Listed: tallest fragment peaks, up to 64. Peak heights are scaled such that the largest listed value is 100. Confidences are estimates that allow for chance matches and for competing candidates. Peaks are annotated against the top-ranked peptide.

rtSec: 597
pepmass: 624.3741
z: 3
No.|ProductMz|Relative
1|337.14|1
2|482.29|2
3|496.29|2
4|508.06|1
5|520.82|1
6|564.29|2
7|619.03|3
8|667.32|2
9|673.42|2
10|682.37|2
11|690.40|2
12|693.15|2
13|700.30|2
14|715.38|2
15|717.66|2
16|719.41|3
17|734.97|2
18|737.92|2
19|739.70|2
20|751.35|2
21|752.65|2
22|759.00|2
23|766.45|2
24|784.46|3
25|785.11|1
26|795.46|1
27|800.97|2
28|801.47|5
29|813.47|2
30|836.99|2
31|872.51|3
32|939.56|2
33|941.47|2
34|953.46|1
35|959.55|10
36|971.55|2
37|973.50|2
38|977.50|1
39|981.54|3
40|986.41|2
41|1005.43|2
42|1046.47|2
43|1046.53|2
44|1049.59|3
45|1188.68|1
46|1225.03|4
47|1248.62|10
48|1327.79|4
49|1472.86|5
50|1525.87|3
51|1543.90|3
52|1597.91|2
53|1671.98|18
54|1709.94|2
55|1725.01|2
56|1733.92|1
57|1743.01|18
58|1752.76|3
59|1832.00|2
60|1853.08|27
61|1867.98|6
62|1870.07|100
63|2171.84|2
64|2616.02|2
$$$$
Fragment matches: {"673.42": "y6", "801.47": "y7", "872.51": "y8", "959.55": "y9", "1188.68": "y11", "1472.86": "y14", "1543.90": "y15", "800.97": "y16^2", "1671.98": "y17", "1743.01": "y18", "784.46": "b9", "1525.87": "b16", "1725.01": "b18", "766.45": "b9-18", "981.54": "b11-18", "690.40": "b15-18^2"}
Best match: KAAGAGKVTKSAQKAQKAK
Confidence in the match: secure, 99%
PTMs: none
Precursor error: -5.7 ppm
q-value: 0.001
Observed mass: 1870.100 Da
Stretches of unproven order: G6-V8, K14-Q16, K17-A18

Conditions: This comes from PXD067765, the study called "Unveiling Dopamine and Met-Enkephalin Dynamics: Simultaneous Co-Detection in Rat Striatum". The sample is from Rattus norvegicus. Fast-scan cyclic voltammetry at carbon microelectrodes was used to co-detect dopamine and met-enkephalin release in rat striatal slices under electrical stimulation of varying parameters. Peptides released from slices were captured on C18 microbeads and analysed by mass spectrometry to validate the enkephalin signals. Conditions of this sample: material: striatal slice releasate; extract: C18 microbead capture. No enzymatic digestion preceded the measurement of these peptides. The instrument was timsTOF Pro 2.